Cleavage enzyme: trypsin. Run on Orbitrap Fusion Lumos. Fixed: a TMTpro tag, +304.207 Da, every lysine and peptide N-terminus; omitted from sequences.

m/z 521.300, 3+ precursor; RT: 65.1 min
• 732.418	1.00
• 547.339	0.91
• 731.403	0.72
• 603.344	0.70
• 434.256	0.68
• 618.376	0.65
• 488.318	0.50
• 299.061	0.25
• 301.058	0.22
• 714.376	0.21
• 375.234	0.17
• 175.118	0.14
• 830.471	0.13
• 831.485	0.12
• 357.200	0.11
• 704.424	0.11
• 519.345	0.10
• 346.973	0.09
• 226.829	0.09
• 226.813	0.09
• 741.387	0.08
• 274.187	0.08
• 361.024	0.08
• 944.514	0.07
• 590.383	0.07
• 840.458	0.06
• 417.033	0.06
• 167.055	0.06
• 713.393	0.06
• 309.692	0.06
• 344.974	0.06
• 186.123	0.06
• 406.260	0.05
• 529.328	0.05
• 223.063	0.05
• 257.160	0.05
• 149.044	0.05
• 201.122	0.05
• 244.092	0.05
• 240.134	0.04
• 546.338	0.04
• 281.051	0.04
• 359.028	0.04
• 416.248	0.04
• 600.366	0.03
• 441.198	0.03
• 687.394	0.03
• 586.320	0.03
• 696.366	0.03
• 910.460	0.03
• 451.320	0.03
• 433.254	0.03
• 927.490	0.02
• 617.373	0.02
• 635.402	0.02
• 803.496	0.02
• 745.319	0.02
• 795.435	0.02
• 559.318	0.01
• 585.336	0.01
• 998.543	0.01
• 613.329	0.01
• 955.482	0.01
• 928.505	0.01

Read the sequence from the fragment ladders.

Precursor m/z 521.300 at 3+ works out to 1560.878 Da neutral mass.

y series, C-terminal residue first, counted from water plus a proton (19.018):
y1 175.118: +156.100 = R
y2 274.187: +99.069 = V
y3 375.234: +101.047 = T
y4 488.318: +113.084 = L/I
y5 603.344: +115.026 = D
y6 731.403: +128.059 = Q
y7 830.471: +99.068 = V
y8 944.514: +114.043 = N
Last y -> MH+ (whole peptide): 617.37 = residues not identified by this step

b ions: N-terminus first, starting mass one proton (1.007):
b1 434.256: +433.249 = E with the terminal +304.21
b2 547.339: +113.083 = L/I
b3 618.376: +71.037 = A
b4 732.418: +114.042 = N
b5 831.485: +99.067 = V

Record: peptide ELANVQDLTVR, matched; mass 1560.880 Da, calculated. Note that the steps do not separate L from I.

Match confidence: almost certain, 99%
Interpreted peaks: 175.118 y1 | 274.187 y2 | 375.234 y3 | 488.318 y4 | 603.344 y5 | 731.403 y6 | 830.471 y7 | 944.514 y8 | 434.256 b1 | 547.339 b2 | 618.376 b3 | 732.418 b4 | 831.485 b5 | 257.160 y2-NH3 | 585.336 y5-H2O | 586.320 y5-NH3 | 713.393 y6-H2O | 714.376 y6-NH3 | 357.200 y6-H2O²⁺ | 927.490 y8-NH3 | 529.328 b2-H2O | 600.366 b3-H2O | 406.260 a1 | 519.345 a2 | 590.383 a3 | 704.424 a4 | 803.496 a5 | 201.122 int. TV | 244.092 int. QD